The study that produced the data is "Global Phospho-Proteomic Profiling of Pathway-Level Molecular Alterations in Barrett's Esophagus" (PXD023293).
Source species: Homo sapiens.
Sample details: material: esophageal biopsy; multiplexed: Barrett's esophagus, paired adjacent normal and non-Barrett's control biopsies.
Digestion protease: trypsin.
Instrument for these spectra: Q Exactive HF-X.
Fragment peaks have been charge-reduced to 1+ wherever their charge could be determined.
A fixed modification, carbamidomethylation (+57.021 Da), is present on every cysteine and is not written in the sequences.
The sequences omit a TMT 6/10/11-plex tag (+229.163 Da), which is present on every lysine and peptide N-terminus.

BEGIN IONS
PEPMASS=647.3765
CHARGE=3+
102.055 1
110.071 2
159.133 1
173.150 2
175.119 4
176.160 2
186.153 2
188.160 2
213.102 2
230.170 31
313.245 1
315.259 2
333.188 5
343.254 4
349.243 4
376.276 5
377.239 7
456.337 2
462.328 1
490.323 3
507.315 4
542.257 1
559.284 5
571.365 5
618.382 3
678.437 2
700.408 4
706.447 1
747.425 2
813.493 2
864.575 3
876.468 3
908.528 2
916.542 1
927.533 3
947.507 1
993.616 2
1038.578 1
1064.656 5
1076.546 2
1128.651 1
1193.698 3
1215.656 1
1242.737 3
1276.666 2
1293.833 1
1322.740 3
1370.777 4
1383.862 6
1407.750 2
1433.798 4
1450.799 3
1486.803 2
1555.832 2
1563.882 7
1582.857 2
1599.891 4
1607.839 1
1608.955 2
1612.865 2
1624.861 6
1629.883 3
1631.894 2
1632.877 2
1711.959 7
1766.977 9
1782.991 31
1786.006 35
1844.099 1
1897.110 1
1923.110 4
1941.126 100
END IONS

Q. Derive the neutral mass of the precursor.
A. Computed: 1939.108 Da. Method: (m/z − 1.00728) × 3.

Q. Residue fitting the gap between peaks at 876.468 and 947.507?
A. Observed 71.039, residue mass 71.037, matched to alanine (A).

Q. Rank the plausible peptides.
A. FLQEEAEKMK, confident

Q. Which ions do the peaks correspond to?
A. 102.06: Imm-E | 230.17: cleaved tag | 349.24: a(1) | 376.28: y(1) | 377.24: b(1) | 462.33: a(2) | 490.32: b(2) | 507.32: y(2) | 618.38: b(3) | 747.43: b(4) | 864.58: y(3) | 876.47: b(5) | 947.51: b(6) | 993.62: y(4) | 1064.66: y(5) | 1076.55: b(7) | 1193.70: y(6) | 1322.74: y(7) | 1433.80: b(8) | 1450.80: y(8) | 1563.88: y(9)